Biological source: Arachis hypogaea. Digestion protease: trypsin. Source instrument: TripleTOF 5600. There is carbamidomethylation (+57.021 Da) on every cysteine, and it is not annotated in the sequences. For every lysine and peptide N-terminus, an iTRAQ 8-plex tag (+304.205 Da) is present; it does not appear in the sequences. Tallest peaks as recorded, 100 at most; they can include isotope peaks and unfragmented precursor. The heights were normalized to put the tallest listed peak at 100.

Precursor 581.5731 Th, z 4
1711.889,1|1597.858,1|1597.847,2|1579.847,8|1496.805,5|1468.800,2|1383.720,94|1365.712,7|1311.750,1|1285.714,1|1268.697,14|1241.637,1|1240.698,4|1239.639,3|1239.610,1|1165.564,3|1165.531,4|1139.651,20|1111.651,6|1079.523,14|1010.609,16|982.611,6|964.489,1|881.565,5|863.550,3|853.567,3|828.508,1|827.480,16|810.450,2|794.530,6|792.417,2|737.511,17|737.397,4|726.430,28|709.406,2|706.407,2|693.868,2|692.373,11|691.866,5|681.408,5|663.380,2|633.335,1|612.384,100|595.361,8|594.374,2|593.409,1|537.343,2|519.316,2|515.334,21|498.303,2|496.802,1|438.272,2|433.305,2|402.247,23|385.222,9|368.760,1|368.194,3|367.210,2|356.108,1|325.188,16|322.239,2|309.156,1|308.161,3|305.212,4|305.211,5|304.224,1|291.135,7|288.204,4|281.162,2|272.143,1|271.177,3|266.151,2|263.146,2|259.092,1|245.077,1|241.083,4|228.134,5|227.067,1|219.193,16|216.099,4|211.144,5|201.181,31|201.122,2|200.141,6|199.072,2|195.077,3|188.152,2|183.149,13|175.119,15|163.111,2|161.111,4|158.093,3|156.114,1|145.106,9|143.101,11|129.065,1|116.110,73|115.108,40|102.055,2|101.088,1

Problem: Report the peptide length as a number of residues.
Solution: The peptide has 15 residues.

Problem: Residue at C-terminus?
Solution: The residue is arginine (R).

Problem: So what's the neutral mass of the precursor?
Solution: 2322.263 Da, where the mass equals 4 times (m/z − 1.00728).

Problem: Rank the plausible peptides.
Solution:
#1 KGSEEEDITNPINLR 99%

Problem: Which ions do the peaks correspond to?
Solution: 102.055 is E immonium, 115.108 is tag reporter, 116.110 is tag reporter, 158.093 is y1-NH3, 175.119 is y1, 183.149 is internal PI-CO, 200.141 is internal IN-CO, 211.144 is internal PI, 216.099 is internal TN, 227.067 is internal ED-H2O, 228.134 is internal IN, 241.083 is internal EE-H2O, 245.077 is internal ED, 259.092 is internal EE, 271.177 is y2-NH3, 288.204 is y2, 305.212 is whole tag, 325.188 is internal NPI, 385.222 is y3-NH3, 402.247 is y3, 438.272 is internal PINL, 496.802 is b4-H2O²⁺, 498.303 is y4-NH3, 515.334 is y4, 595.361 is y5-NH3, 612.384 is y5, 692.373 is b7²⁺, 709.406 is y6-NH3, 726.430 is y6, 737.511 is b1, 794.530 is b2, 810.450 is y7-NH3, 827.480 is y7, 853.567 is a3, 863.550 is b3-H2O, 881.565 is b3, 982.611 is a4, 1010.609 is b4, 1111.651 is a5, 1139.651 is b5, 1240.698 is a6, 1268.697 is b6, 1365.712 is b7-H2O, 1383.720 is b7, 1496.805 is b8, 1579.847 is b9-H2O, 1597.858 is b9, 1711.889 is b10

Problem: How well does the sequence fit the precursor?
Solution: Compared with the calculated m/z (581.5733), the error amounts to -0.3 ppm.

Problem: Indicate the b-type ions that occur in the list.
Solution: b1, b2, b3, b4, b5, b6, b7, b8, b9 and b10.

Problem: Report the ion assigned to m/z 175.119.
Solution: That peak, m/z 175.119, is y1: the last residue (R), charge 1+.

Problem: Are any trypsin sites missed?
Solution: Missed after K1; count 1.